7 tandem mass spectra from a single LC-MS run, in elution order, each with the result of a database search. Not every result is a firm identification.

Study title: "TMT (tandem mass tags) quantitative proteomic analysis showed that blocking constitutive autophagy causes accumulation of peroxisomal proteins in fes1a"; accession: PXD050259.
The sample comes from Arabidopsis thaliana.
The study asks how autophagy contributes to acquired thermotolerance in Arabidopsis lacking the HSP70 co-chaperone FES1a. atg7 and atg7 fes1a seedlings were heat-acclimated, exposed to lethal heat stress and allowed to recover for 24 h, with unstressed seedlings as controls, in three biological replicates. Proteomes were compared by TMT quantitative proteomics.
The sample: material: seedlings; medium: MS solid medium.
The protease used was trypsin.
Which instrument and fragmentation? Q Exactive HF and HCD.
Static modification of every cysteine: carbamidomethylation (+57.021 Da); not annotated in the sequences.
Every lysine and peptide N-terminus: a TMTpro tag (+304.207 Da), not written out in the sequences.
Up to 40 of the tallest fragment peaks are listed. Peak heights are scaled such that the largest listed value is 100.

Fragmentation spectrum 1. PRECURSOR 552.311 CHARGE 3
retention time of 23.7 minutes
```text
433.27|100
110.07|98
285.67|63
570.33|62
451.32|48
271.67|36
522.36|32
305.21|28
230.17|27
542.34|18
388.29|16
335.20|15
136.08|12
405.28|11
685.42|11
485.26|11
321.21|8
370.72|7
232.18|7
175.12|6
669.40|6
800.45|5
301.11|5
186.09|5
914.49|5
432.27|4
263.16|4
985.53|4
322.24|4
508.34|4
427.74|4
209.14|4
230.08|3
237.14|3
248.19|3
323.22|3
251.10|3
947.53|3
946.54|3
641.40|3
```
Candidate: QHVANDYAK picked at isotope +1
Reliability: 99%
Other contenders: none in contention
Mods: only the fixed ones
Formula: C61[13C]14H118N16[15N]4O21
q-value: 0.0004
Stretches of unproven order: none
Peak annotations:
110.07 → imm. H
136.08 → imm. Y
186.09 → int(AN)
209.14 → int(HV-CO)
230.08 → int(ND)
237.14 → int(HV)
285.67 → b2(2+)
301.11 → int(AND)
305.21 → whole tag
335.20 → b3(2+)
370.72 → b4(2+)
405.28 → a1
427.74 → b5(2+)
433.27 → b1
451.32 → y1
485.26 → b6(2+)
522.36 → y2
542.34 → a2
570.33 → b2
641.40 → a3
669.40 → b3
685.42 → y3
800.45 → y4
914.49 → y5
985.53 → y6

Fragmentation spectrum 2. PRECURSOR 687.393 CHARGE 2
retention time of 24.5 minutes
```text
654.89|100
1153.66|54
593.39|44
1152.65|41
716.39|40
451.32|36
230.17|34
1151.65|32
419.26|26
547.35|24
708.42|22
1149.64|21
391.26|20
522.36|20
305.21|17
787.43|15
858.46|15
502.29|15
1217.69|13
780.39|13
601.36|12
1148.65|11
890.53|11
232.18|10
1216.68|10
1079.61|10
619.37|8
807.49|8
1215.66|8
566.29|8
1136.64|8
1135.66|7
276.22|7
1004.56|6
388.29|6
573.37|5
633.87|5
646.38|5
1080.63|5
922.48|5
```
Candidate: NM[Oxidation]VDAAK picked at isotope +1
Reliability: 99%
Other contenders: none in contention
Mods: oxidation on M2
Formula: C46[13C]14H103N11[15N]4O18S
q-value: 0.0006
Stretches of unproven order: none
Peak annotations:
305.21 → whole tag
391.26 → a1
419.26 → b1
451.32 → y1
502.29 → b2-CH4SO
522.36 → y2
566.29 → b2
593.39 → y3
601.36 → b3-CH4SO
654.89 → prec-CH4SO(2+)
708.42 → y4
716.39 → b4-CH4SO
780.39 → b4
787.43 → b5-CH4SO
807.49 → y5
858.46 → b6-CH4SO
890.53 → y6-CH4SO

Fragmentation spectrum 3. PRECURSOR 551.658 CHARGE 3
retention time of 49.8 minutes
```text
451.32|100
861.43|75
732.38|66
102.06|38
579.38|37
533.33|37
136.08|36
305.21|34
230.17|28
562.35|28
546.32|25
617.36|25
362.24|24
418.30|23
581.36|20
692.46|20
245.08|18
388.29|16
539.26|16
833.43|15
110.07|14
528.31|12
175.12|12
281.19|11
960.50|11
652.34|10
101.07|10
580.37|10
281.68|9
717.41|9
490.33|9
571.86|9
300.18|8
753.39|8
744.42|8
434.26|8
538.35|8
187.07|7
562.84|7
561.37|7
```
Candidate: GPSADEVLQK picked at isotope +1
Reliability: 99%
Other contenders: none in contention
Mods: only the fixed ones
Formula: C60[13C]14H124N14[15N]4O23
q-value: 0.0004
Stretches of unproven order: P2-S3
Peak annotations:
101.07 → imm. Q
102.06 → imm. E
187.07 → int(AD)
245.08 → int(DE)
281.68 → y2-NH3(2+)
305.21 → whole tag
362.24 → b1
451.32 → y1
528.31 → b3-H2O
546.32 → b3
561.37 → y2-H2O
562.35 → y2-NH3
579.38 → y2
617.36 → b4
692.46 → y3
732.38 → b5
833.43 → a6
861.43 → b6
960.50 → b7

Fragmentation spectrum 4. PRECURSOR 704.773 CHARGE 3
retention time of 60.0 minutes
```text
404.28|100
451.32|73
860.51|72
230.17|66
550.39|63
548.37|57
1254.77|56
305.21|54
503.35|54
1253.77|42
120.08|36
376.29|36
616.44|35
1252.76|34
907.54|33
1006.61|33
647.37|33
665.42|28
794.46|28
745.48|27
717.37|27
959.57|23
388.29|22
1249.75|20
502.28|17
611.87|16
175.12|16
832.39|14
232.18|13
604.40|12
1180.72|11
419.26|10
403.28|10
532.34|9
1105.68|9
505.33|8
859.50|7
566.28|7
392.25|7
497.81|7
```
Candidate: GKAEVELLDPK picked at isotope +1
Reliability: 60%
Other contenders: none in contention
Peak annotations:
305.21 → whole tag
451.32 → y1
497.81 → b4(2+)
548.37 → y2
611.87 → b6(2+)

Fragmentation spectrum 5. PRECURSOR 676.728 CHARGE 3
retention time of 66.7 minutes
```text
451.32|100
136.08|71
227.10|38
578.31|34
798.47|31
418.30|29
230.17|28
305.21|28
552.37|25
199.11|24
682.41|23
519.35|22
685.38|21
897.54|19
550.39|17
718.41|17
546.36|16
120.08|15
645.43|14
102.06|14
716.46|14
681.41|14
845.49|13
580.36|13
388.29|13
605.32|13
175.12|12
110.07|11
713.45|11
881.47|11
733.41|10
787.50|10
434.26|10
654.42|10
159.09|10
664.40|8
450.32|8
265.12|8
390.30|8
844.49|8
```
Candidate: IQVAAGGN[Deamidated]GIEYVK
Reliability: 85%
Other contenders: none in contention
Mods: deamidation on N8
Formula: C79[13C]14H152N18[15N]4O27
Stretches of unproven order: G6-E11
Peak annotations:
102.06 → imm. E
136.08 → imm. Y
305.21 → whole tag
390.30 → a1
418.30 → b1
451.32 → y1
546.36 → b2
550.39 → y2
645.43 → b3
713.45 → y3
716.46 → b4
787.50 → b5

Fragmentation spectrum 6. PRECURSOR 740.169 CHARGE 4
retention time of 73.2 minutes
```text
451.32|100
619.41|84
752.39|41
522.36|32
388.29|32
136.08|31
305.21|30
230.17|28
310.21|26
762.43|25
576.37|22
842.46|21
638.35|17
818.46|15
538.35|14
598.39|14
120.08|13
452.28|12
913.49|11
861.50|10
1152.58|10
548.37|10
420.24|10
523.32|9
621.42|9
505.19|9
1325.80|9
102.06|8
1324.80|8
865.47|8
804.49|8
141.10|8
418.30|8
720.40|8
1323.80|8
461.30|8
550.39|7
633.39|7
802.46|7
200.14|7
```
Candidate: FADNLGDDVKIENIGQPAK picked at isotope +1
Reliability: 75%
Other contenders: FADNLGDDVKIEN[Deamidated]IGQPAK [25%]
The 1 Da shift has two readings: isotope or deamidation.
Peak annotations (first sequence):
102.06 → imm. E
120.08 → imm. F
305.21 → whole tag
310.21 → y3(2+)
451.32 → y1
452.28 → b1
522.36 → y2
523.32 → b2
619.41 → y3
638.35 → b3
752.39 → b4
762.43 → int(DDVK)
804.49 → y5
842.46 → b10(2+)
865.47 → b5

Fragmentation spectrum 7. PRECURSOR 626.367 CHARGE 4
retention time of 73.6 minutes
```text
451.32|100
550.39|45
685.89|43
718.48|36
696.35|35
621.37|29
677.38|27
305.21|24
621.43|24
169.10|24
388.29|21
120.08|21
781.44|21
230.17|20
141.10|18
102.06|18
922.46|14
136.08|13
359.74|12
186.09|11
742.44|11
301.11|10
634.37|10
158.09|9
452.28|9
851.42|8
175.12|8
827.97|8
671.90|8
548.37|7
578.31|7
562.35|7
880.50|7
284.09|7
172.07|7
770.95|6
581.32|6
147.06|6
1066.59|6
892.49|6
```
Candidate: FEDLKELGNEPAVK picked at isotope +1
Reliability: 99%
Other contenders: none in contention
Mods: only the fixed ones
Formula: C95[13C]21H188N20[15N]6O33
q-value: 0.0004
Species: Arabidopsis thaliana
Stretches of unproven order: L4-K5
Peak annotations:
102.06 → imm. E
120.08 → imm. F
141.10 → int(PA-CO)
169.10 → int(PA)
172.07 → int(GN)
301.11 → int(GNE)
305.21 → whole tag
359.74 → y4(2+)
451.32 → y1
452.28 → b1
550.39 → y2
562.35 → int(KE)
581.32 → b2
621.37 → b5(2+)
621.43 → y3
677.38 → b6-NH3(2+)
685.89 → b6(2+)
696.35 → b3
718.48 → y4
742.44 → b7(2+)
770.95 → b8(2+)
827.97 → b9(2+)
892.49 → b10(2+)